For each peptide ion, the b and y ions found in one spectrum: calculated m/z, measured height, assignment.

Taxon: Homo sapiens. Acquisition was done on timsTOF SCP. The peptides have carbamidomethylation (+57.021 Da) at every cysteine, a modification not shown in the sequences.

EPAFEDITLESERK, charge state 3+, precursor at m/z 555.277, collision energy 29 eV
431.7351 84 y7++
445.2082 51 b4
488.2771 64 y8++
519.2885 74 y4
545.7906 38 y9++
610.3119 52 y10++
648.3311 33 y5
683.8461 100 y11++
689.2777 49 b6
719.3646 56 y12++
761.4152 6 y6
802.3618 36 b7
862.4629 47 y7
1090.5739 46 y9

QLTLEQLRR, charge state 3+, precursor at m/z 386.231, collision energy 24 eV
351.2063 88 y5++
407.7483 64 y6++
444.3041 43 y3
458.2722 100 y7++
491.7876 23 b8++
514.8142 45 y8++
572.3627 26 y4
701.4053 27 y5
713.3828 25 b6
814.4894 25 y6

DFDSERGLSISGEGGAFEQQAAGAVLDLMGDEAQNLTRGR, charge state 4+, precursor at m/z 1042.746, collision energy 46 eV
754.3366 66 b15++
789.8552 88 b16++
807.3268 32 b7
844.4748 16 y7
894.4571 25 y16++
920.4108 72 b8
958.4863 38 y18++
994.0049 53 y19++
1007.4429 41 b9
1029.5234 82 y20++
1055.9692 98 b20++
1093.5527 100 y21++
1120.5270 47 b10
1222.1034 73 y23++

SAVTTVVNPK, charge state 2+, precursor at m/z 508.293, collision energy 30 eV
244.1656 29 y2
258.1448 22 b3
358.2085 30 y3
359.1925 22 b4
457.2769 34 y4
460.2402 11 b5
556.3453 44 y5
559.3086 11 b6
657.3930 54 y6
658.3770 11 b7
758.4407 100 y7
857.5091 12 y8

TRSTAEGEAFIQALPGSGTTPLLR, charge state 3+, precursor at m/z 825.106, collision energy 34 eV
452.2120 57 b9++
498.3398 41 y4
499.7851 45 y10++
517.2729 45 b5
525.7462 45 b10++
556.3271 56 y11++
582.2882 34 b11++
599.3875 35 y5
646.3155 52 b6
646.3175 100 b12++
655.8750 16 y13++
681.8361 35 b13++
700.4352 26 y6
712.4170 52 y14++
738.3781 20 b14++
757.4567 60 y7
858.9312 40 b17++
901.5101 28 y9
903.4166 23 b9
998.5629 60 y10
1050.4851 4 b10
1111.6470 25 y11
1163.5691 32 b11
1182.6841 8 y12
1310.7427 25 y13
1475.7489 10 b14

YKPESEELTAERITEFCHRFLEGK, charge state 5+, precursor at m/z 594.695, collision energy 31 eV
292.1656 100 b2
367.6714 87 b6++
432.1927 71 b7++
443.7483 76 y7++
446.2609 74 y4
488.7347 51 b8++
593.3293 66 y5
597.2979 54 y9++
605.2930 59 b5
734.3356 32 b6
749.4304 58 y6
863.3781 79 b7
886.4894 74 y7
1118.5626 82 y18++
1322.6310 65 y10

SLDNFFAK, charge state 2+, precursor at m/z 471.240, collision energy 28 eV
218.1499 34 y2
316.1503 27 b3
365.2183 67 y3
430.1932 18 b4
512.2867 39 y4
577.2617 26 b5
626.3297 95 y5
724.3301 34 b6
741.3566 100 y6
854.4407 16 y7

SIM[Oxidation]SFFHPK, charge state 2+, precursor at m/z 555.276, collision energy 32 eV
244.1656 62 y2
348.1588 66 b3
381.2245 31 y3
435.1908 55 b4
528.2929 33 y4
675.3613 80 y5
762.3933 100 y6
909.4287 39 y7

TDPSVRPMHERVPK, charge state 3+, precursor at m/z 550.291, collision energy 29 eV
217.0819 26 b2
383.2219 16 y6++
497.2686 16 y8++
499.3351 18 y4
624.8533 19 y10++
628.3777 12 y5
668.3693 45 y11++
703.3539 7 b12++
716.8957 100 y12++
765.4366 16 y6
774.4092 15 y13++
993.5298 16 y8

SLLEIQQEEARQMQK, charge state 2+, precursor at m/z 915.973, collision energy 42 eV
275.1714 55 y2
314.2074 28 b3
443.2500 57 b4
556.3341 100 b5
690.3716 90 y5
761.4087 35 y6
890.4512 50 y7
1019.4938 43 y8

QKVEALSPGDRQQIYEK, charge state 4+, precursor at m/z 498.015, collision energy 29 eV
276.1554 47 y2
356.2292 53 b3
378.7162 47 b7++
427.2425 28 b8++
439.2187 73 y3
482.7642 40 y7++
485.2718 44 b4
540.2776 29 y8++
552.3028 33 y4
556.3090 34 b5
568.7884 100 y9++
617.3148 43 y10++
660.8307 63 y11++
669.3930 55 b6
717.3728 49 y12++
817.4127 26 y14++
866.9468 27 y15++
1136.5695 36 y9

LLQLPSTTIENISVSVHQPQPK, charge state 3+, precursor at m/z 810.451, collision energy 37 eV
227.1754 34 b2
355.2340 100 b3
468.3181 39 b4
469.2769 21 y4
553.8013 26 y10++
565.3708 30 b5
597.3355 41 y5
731.8860 28 y13++
734.3944 29 y6
788.4281 23 y14++
833.4628 3 y7
838.9520 47 y15++
889.4758 29 y16++
920.4948 19 y8
932.9918 54 y17++
981.5182 88 y18++
1019.5632 13 y9
1038.0602 15 y19++
1093.5944 29 b20++
1102.0895 15 y20++
1106.5953 14 y10
1158.6316 24 y21++
1210.6677 18 b11
1219.6793 16 y11
1575.8489 3 y14

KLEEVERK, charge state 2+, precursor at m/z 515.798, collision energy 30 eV
432.2565 40 y3
531.3250 33 y4
599.3399 17 b5
660.3675 33 y5
789.4101 100 y6
902.4942 45 y7